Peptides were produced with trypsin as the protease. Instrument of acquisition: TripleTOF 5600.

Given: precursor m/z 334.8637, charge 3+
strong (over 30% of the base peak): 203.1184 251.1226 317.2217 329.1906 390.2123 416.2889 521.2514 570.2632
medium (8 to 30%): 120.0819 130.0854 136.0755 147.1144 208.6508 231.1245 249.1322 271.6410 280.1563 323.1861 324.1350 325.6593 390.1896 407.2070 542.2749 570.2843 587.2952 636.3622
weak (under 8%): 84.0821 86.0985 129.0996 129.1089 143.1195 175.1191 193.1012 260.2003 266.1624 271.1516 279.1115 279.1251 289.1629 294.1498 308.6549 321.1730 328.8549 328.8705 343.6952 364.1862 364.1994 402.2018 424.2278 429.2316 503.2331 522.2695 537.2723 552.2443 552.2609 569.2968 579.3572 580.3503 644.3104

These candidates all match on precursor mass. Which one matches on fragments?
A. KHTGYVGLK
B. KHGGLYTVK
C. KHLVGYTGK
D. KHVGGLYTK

The answer is KHTGYVGLK, option A.

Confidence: confident
Peak labels: {"y3": 317.2217, "y4": 416.2889, "b5-17": 570.2632, "p-17(3+)": 329.1906, "b5": 587.2952, "b4-17": 407.2070, "Imm-Y": 136.0755, "y1": 147.1144, "b2-17": 249.1322, "y1-17": 130.0854, "y4(2+)": 208.6508, "y6": 636.3622, "Imm-K-17": 84.0821, "b4": 424.2278, "y2": 260.2003, "p-18(3+)": 328.8549, "b5(2+)": 294.1498, "y8-17(2+)": 429.2316, "b2": 266.1624, "b5-18": 569.2968, "y5": 579.3572, "Imm-L/I": 86.0985}